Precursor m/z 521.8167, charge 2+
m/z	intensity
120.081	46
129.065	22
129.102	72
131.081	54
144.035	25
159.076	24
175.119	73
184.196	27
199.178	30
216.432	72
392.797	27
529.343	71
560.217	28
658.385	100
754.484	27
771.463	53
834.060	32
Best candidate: SALIEGLALR - 99%
Calculated monoisotopic mass: 1041.6182 Da
Error: +0.6 ppm
Intensity explained: 48%
Backbone bonds with an ion: 5 of 9
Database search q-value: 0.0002
Explained peaks:
- y(6), 658.385
- y(1), 175.119
- y(5), 529.343
- a(2), 131.081
- y(7), 771.463
- b(2), 159.076

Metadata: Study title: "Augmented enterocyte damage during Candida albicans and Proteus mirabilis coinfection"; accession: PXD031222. Organisms in this study: Candida albicans and Proteus mirabilis HI4320. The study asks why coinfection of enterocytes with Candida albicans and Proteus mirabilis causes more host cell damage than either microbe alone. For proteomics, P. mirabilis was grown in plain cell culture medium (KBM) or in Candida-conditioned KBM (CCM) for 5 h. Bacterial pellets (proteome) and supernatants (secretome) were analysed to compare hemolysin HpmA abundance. Sample details: strain: HI4320; medium: KBM cell culture medium; treatment: none (unconditioned medium); time: 5 h. Proteolytic enzyme: trypsin. Instrument = Q Exactive HF.